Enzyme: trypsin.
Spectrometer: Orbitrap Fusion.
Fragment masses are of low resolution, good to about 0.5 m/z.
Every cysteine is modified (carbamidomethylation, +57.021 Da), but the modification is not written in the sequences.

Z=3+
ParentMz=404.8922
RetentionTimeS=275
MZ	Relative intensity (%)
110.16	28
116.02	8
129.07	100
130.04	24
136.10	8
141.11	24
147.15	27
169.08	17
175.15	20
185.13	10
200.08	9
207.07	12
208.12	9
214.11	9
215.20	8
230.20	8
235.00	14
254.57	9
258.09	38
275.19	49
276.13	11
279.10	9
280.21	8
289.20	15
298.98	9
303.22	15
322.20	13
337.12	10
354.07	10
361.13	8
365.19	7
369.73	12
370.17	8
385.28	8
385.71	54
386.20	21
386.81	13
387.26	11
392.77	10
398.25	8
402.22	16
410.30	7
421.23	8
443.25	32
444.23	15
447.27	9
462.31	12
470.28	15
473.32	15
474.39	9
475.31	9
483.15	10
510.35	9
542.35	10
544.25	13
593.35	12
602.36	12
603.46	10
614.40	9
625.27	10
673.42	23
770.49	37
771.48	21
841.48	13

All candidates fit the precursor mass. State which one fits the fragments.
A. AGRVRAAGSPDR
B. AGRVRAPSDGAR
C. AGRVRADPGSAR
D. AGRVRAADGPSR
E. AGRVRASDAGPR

A, AGRVRAAGSPDR. The b and y ions that match come to 10 for A, 8 for B, 6 for C, 7 for D and 8 for E.

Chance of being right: 99%
Ion assignments:
m/z 129.07: b2+
m/z 673.42: y7+
m/z 175.15: y1+
m/z 462.31: b10++
m/z 602.36: y6+
m/z 337.12: y7++
m/z 361.13: b8-H2O++